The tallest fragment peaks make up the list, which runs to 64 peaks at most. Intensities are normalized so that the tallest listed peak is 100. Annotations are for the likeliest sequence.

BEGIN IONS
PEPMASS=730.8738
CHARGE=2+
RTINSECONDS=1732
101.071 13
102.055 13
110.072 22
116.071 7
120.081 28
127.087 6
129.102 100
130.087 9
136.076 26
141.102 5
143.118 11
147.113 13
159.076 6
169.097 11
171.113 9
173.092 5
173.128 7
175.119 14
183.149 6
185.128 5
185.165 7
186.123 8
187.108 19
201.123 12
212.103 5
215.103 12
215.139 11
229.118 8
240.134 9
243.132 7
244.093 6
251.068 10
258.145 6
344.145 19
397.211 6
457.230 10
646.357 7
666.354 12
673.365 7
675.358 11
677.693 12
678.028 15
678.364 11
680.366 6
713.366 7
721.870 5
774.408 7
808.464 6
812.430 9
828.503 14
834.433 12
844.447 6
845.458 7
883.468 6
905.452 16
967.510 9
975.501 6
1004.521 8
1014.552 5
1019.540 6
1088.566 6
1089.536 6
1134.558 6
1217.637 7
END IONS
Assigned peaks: y1 at 147.113, y6 at 646.357, y7 at 774.408, y8 at 905.452, y9 at 1004.521, y12²⁺ at 673.365, b2 at 215.103, b3 at 344.145, b4 at 457.230, y1-H2O at 129.102, y1-NH3 at 130.087, a2 at 187.108, parent-H2O²⁺ at 721.870, Q immonium at 101.071, E immonium at 102.055
Ranked matches: {"DVEIVMQQANVSK": "50%", "DVELVMQQANVSK": "50%"}
Mass alone cannot separate the I and L versions.

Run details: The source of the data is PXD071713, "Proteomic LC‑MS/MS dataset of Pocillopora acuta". Sample organism: Pocillopora acuta. Experimental condition: material: whole larvae (pool of 10); time: planula larva. The proteins had been digested by trypsin. Instrument: Q Exactive HF; fragmentation: HCD.